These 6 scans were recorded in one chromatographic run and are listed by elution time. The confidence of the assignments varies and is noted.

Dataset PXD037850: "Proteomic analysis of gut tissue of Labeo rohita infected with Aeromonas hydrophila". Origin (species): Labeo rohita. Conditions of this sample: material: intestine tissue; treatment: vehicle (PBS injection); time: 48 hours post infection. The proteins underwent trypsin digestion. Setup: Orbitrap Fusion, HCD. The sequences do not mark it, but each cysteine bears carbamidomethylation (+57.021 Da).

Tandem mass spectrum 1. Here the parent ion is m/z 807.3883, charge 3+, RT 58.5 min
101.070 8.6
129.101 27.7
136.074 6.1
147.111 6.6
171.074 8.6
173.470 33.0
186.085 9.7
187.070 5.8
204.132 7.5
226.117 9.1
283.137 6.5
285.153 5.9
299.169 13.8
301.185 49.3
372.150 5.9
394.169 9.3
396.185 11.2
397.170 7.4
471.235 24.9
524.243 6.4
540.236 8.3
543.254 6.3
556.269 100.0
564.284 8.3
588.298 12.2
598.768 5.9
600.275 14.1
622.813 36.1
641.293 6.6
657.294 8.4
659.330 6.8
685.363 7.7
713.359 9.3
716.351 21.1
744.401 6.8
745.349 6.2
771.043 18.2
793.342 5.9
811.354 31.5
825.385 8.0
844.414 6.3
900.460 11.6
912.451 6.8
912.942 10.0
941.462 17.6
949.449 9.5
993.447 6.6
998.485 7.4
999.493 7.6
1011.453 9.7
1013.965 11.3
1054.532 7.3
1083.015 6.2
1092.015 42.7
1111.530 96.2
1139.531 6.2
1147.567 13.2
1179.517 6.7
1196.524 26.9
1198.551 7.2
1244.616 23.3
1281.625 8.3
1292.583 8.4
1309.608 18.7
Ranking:
1) GEQGPAGPP(ox)GFQGLP(ox)GPQGATGEPGK 0.70
Peak identities: 101.070 is Imm-Q | 129.101 is y1-H2O+ | 147.111 is y1+ | 171.074 is P(ox)G internal | 186.085 is QG internal | 187.070 is b2+ | 204.132 is y2+ | 226.117 is PQ internal | 283.137 is QGP internal | 299.169 is QGL internal | 301.185 is y3+ | 372.150 is b4+ | 396.185 is P(ox)GPQ internal | 471.235 is y10++ | 524.243 is P(ox)GPQGA internal | 540.236 is b6+ | 543.254 is PP(ox)GFQ internal | 556.269 is y12++ | 588.298 is y6+ | 600.275 is PP(ox)GFQG internal | 659.330 is y7+ | 716.351 is y8+ | 844.414 is y9+ | 912.451 is y19++ | 941.462 is y10+ | 993.447 is b11-H2O+ | 998.485 is y11+ | 999.493 is y11+ isotope | 1011.453 is b11+ | 1111.530 is y12+ | 1196.524 is b13+ | 1281.625 is y14+ | 1292.583 is b14-NH3+ | 1309.608 is b14+

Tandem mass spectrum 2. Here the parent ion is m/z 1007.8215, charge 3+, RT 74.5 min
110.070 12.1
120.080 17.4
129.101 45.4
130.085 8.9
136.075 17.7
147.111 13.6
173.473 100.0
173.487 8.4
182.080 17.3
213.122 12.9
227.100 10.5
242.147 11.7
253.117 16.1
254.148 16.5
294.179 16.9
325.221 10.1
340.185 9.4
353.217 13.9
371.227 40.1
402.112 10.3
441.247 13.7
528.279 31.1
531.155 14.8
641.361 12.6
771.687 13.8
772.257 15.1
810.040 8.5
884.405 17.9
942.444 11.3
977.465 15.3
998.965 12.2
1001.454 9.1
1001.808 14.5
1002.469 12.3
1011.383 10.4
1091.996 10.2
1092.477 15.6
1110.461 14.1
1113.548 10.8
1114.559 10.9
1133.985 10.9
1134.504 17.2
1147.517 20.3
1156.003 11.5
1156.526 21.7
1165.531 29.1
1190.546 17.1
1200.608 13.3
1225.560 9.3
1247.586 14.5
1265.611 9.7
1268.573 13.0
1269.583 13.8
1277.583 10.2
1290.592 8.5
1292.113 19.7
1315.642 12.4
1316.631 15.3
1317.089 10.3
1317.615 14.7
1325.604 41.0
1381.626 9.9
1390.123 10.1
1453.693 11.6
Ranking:
1) KIEPELQDDAEVNSHDSSTNGLISFFK via the M+1 peak 0.90
Peak identities: 110.070 is Imm-H | 120.080 is Imm-F | 129.101 is y1-H2O+ | 130.085 is y1-NH3+ | 147.111 is y1+ | 294.179 is y2+ | 340.185 is IEP internal | 353.217 is b3-H2O+ | 371.227 is b3+ | 441.247 is y3+ | 528.279 is y4+ | 641.361 is y5+ | 1001.808 is p-NH3+++ | 1091.996 is y20++ | 1133.985 is b21++ | 1147.517 is y21-NH3++ | 1156.003 is y21++ | 1190.546 is b22++ | 1200.608 is y11+ | 1268.573 is y23-NH3++ | 1290.592 is b24++ | 1315.642 is y12+ | 1317.089 is y24-NH3++ | 1325.604 is y24++ | 1381.626 is y25-NH3++ | 1390.123 is y25++

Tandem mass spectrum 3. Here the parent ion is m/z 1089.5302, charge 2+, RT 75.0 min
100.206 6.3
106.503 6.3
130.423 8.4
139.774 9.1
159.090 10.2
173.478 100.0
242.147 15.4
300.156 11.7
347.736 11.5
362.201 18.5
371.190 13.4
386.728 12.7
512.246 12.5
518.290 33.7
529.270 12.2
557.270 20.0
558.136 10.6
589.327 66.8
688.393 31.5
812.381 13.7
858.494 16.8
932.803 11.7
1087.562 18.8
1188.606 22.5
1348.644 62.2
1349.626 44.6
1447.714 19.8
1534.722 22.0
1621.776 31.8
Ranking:
1) AGLEWSSVCTNN(deam)GLVAGVQSK 0.90
2) AGLEWSSVCTN(deam)NGLVAGVQSK 0.05
The doubt is over which residue is modified.
Peak identities, assuming the first: 159.090 is Imm-W | 242.147 is b3+ | 300.156 is GLE internal | 362.201 is y3+ | 371.190 is b4+ | 518.290 is y5+ | 529.270 is a5+ | 557.270 is b5+ | 589.327 is y6+ | 688.393 is y7+ | 812.381 is b8-H2O+ | 858.494 is y9+ | 1087.562 is y11+ | 1188.606 is y12+ | 1348.644 is y13+ | 1447.714 is y14+ | 1621.776 is y16+

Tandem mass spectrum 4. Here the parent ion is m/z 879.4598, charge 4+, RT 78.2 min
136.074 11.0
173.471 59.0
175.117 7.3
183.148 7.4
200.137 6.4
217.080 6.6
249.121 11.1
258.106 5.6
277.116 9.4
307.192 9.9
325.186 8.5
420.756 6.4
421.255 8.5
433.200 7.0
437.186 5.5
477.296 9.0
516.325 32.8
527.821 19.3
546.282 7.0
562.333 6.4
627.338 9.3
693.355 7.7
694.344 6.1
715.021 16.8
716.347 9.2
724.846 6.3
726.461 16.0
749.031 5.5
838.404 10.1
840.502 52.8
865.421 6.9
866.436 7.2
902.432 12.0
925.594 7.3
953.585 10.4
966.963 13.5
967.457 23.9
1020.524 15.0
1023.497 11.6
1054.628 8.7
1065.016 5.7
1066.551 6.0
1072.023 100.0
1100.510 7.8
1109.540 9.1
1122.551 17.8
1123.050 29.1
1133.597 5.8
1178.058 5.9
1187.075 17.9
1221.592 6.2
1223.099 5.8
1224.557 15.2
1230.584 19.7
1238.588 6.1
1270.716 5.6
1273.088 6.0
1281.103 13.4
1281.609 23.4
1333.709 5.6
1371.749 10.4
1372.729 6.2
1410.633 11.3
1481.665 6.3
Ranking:
1) RFVLPLNITSETPLEQNLNTRPDSTATAVCR via the M+1 peak 0.99
Peak identities: 175.117 is y1+ | 217.080 is SE internal | 258.106 is EQ internal | 307.192 is b5++ | 325.186 is PLN internal | 420.756 is b7++ | 421.255 is b7++ isotope | 477.296 is b8++ | 516.325 is b4+ | 527.821 is b9++ | 562.333 is b10-H2O++ | 627.338 is b11-NH3++ | 715.021 is y19+++ | 724.846 is y13++ | 726.461 is b6+ | 838.404 is y15++ | 840.502 is b7+ | 865.421 is y8+ | 902.432 is y16++ | 925.594 is a8+ | 953.585 is b8+ | 966.963 is y17++ | 967.457 is y17++ isotope | 1023.497 is y18++ | 1054.628 is b9+ | 1072.023 is y19++ | 1122.551 is y20++ | 1123.050 is y20++ isotope | 1178.058 is y21-H2O++ | 1187.075 is y21++ | 1221.592 is y22-H2O++ | 1230.584 is y22++ | 1270.716 is b11+ | 1281.103 is y23++ | 1281.609 is y23++ isotope | 1371.749 is b12+

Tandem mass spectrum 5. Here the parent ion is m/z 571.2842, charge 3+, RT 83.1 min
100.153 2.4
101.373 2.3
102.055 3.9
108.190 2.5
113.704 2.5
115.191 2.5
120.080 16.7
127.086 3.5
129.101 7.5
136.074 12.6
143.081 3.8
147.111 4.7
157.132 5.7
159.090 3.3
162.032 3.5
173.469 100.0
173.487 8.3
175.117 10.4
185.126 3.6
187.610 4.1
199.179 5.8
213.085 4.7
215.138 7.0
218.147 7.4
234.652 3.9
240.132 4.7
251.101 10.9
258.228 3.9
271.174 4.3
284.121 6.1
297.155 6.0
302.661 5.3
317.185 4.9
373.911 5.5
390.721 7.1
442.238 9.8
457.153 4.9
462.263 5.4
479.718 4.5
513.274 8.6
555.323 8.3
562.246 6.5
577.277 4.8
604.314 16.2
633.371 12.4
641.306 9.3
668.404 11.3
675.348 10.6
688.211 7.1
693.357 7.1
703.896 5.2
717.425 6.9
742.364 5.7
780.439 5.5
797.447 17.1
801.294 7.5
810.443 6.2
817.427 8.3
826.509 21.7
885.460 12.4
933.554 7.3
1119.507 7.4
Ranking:
1) APDEDCLLELLSHAK via the M+1 peak 0.99
Peak identities: 102.055 is Imm-E | 129.101 is y1-H2O+ | 147.111 is y1+ | 218.147 is y2+ | 284.121 is b3+ | 390.721 is y7-NH3++ | 442.238 is y4+ | 555.323 is y5+ | 668.404 is y6+ | 688.211 is b6+ | 780.439 is y7-NH3+ | 797.447 is y7+ | 801.294 is b7+

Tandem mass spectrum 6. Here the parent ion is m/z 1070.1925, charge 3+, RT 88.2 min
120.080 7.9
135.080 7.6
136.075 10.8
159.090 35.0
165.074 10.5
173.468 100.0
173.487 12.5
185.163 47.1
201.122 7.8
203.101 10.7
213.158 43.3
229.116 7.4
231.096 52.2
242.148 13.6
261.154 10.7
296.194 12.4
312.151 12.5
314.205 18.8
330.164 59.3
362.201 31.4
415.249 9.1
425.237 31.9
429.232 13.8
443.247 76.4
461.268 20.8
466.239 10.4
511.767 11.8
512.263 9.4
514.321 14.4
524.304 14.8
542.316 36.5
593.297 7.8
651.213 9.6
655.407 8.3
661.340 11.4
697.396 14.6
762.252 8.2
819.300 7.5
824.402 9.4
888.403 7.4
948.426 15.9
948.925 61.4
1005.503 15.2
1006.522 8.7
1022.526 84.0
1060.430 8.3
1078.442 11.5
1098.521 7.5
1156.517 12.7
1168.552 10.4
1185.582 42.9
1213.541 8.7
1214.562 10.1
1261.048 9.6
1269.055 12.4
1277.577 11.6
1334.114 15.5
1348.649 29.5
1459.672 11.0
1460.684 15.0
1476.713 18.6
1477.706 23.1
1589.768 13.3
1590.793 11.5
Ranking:
1) LVTEVIQN(deam)GDDFTWIQYYPNNHVVTNK 0.25
2) LVTEVIQNGDDFTWIQ(deam)YYPNNHVVTNK 0.20
The doubt is over which residue is modified.
Peak identities, assuming the first: 120.080 is Imm-F | 136.075 is Imm-Y | 159.090 is Imm-W | 185.163 is a2+ | 201.122 is VT internal | 203.101 is TE-CO internal | 213.158 is b2+ | 229.116 is EV internal | 231.096 is TE internal | 242.148 is IQ internal | 261.154 is y2+ | 296.194 is b3-H2O+ | 312.151 is VTE-H2O internal | 314.205 is b3+ | 330.164 is VTE internal | 362.201 is y3+ | 415.249 is a4+ | 425.237 is b4-H2O+ | 429.232 is VTEV internal | 443.247 is b4+ | 461.268 is y4+ | 511.767 is y9++ | 514.321 is a5+ | 524.304 is b5-H2O+ | 542.316 is b5+ | 593.297 is y10++ | 661.340 is PNNHVV internal | 697.396 is y6+ | 1005.503 is y9-NH3+ | 1022.526 is y9+ | 1185.582 is y10+ | 1213.541 is y20++ | 1269.055 is y21-NH3++ | 1277.577 is y21++ | 1334.114 is y22++ | 1348.649 is y11+ | 1459.672 is y12-NH3+ | 1460.684 is y12-NH3+ isotope | 1476.713 is y12+ | 1477.706 is y12+ isotope